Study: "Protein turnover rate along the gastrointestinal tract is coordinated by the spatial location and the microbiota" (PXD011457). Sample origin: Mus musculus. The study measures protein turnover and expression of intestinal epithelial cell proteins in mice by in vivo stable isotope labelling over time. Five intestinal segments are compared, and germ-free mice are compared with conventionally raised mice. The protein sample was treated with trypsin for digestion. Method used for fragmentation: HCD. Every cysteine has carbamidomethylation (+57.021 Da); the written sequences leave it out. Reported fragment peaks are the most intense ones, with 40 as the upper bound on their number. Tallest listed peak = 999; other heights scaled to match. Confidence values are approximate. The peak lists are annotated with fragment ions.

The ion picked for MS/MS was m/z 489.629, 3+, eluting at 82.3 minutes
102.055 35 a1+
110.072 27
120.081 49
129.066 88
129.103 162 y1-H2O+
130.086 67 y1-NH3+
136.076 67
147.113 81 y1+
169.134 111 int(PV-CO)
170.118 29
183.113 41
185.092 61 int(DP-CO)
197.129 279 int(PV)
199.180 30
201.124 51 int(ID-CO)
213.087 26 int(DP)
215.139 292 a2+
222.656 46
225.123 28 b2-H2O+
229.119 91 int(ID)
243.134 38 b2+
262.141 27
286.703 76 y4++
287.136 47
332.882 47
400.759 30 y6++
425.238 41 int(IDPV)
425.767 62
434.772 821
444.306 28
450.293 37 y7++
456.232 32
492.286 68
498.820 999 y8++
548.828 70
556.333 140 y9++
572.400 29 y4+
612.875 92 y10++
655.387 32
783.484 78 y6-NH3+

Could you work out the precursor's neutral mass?
A neutral mass of 1465.865 Da follows from (m/z − 1.00728) × 3.

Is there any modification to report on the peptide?
Nope.

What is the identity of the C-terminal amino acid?
Lysine, K.

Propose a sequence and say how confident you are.
EIIDPVLDRIRK [0.99]

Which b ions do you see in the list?
b2.

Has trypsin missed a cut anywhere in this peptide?
Yes: after R9 and R11 (2 in all).

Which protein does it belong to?
Tubulin alpha-4A chain (Tuba4a, P68368), residues 113 to 124.

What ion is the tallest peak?
m/z 498.820 is assigned as y8++, that is, the last 8 residues (PVLDRIRK), charge 2+.